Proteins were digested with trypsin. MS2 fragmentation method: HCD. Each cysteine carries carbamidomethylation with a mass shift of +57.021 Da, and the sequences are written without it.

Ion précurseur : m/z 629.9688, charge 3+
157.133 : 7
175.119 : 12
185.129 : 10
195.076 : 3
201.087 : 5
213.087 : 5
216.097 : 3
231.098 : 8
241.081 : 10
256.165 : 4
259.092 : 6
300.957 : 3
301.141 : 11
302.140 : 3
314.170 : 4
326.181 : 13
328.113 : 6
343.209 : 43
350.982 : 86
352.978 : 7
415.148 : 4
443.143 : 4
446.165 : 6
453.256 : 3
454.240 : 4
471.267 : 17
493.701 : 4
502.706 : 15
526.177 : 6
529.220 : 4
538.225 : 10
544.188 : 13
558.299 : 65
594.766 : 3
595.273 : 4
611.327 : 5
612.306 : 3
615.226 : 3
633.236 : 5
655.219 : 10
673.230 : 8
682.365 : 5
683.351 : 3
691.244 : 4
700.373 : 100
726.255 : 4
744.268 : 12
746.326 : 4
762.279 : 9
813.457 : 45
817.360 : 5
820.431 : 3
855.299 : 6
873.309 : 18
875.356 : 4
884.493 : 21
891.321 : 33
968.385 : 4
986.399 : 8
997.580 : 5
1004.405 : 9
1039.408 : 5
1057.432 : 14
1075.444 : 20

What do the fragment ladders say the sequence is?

The neutral mass of the precursor (m/z 629.9688, 3+) is 1886.885 Da.

y series, C-terminal residue first, counted from water plus a proton (19.018):
y1 175.119: +156.101 = R
y3 343.209: +168.090 = possibly A + P (order not shown)
y4 471.267: +128.058 = Q
y5 558.299: +87.032 = S
y7 700.373: +142.074 = perhaps A + A
y8 813.457: +113.084 = L/I
y9 884.493: +71.036 = A
y10 997.580: +113.087 = L/I
What is left from the last y ion to MH+: 890.31 = a gap of unknown composition

The b-ion series, read from the N-terminus, with a start of 1.007 (one proton):
b2 259.092: +258.085 = perhaps E + E
b(n) 691.244: +432.152 = a gap of unknown composition
b(n) 762.279: +71.035 = A
b(n) 891.321: +129.042 = E
b(n) 1004.405: +113.084 = L/I
b(n) 1075.444: +71.039 = A

What the steps support is [258.085 Da][432.152 Da]AELAL[142.074 Da]SQ[168.090 Da]R; they leave the rest open. L is written for L/I.

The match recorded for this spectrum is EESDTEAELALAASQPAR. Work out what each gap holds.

258.085: EE, 258.085 by calculation
432.152: SDTE, 432.149 by calculation
142.074: AA, 142.074 by calculation
168.090: PA, 168.090 by calculation
Total: 1886.886 Da calculated, 1886.885 Da from the precursor.

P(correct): 99%
Marked peaks: 700.37 y7, 558.30 y5, 813.46 y8, 343.21 y3, 891.32 b8, 884.49 y9, 1075.44 b10, 873.31 b8-H2O, 471.27 y4, 1057.43 b10-H2O, 326.18 y3-NH3, 544.19 b5-H2O, 744.27 b7-H2O, 175.12 y1, 185.13 int(LA), 241.08 b2-H2O, 1004.41 b9, 762.28 b7, 231.10 a2, 986.40 b9-H2O, 673.23 b6-H2O, 157.13 int(LA-CO), 328.11 b3-H2O, 259.09 b2, 201.09 int(EA), 682.37 y7-H2O, 997.58 y10, 611.33 y6-H2O, 454.24 y4-NH3, 691.24 b6, 443.14 b4-H2O, 256.17 int(ALA), 314.17 int(AEL), 216.10 int(SQ), 453.26 y4-H2O, 612.31 y6-NH3, 683.35 y7-NH3